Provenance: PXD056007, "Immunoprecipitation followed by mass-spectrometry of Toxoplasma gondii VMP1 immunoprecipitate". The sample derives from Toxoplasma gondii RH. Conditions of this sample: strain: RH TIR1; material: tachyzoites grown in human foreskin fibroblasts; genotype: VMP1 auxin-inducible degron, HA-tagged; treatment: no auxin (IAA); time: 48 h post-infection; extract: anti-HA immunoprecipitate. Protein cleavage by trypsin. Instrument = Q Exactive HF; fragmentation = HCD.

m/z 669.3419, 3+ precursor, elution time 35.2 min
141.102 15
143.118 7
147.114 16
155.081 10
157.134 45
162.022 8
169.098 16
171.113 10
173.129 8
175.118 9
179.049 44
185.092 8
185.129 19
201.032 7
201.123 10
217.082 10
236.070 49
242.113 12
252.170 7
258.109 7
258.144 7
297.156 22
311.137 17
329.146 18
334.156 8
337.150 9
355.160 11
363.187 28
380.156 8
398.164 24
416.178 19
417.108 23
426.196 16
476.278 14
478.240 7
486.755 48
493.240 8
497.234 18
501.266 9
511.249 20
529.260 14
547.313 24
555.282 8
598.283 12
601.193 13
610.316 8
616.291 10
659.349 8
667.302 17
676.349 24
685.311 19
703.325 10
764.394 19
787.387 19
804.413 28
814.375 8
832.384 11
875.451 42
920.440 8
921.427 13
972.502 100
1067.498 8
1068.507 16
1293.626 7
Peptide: ALPGSSSISSFPAQEALSEK (prob. 99%)
Modifications: none | Molecular formula: C87H140N22O32 | Calculated mass: 2005.0004 Da | Precursor error: +1.7 ppm | Share of listed intensity explained: 51% | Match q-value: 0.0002 | Measured neutral mass: 2005.004 Da | Order not fixed by the main ion series: A1-L2, P3-I8, S9-F11, S18-E19
Interpreted peaks: 147.114 (y1), 157.134 (a2), 185.129 (b2), 242.113 (int PGS), 258.144 (y2-18), 297.156 (int PAQ), 311.137 (int AQE-18), 329.146 (int AQE), 363.187 (y3), 416.178 (int PGSSS), 426.196 (int PAQE), 476.278 (y4), 478.240 (y9-17^2), 486.755 (y9^2), 497.234 (int PAQEA), 529.260 (int PGSSSI), 547.313 (y5), 676.349 (y6), 787.387 (y7-17), 804.413 (y7), 875.451 (y8), 972.502 (y9), 1293.626 (y12)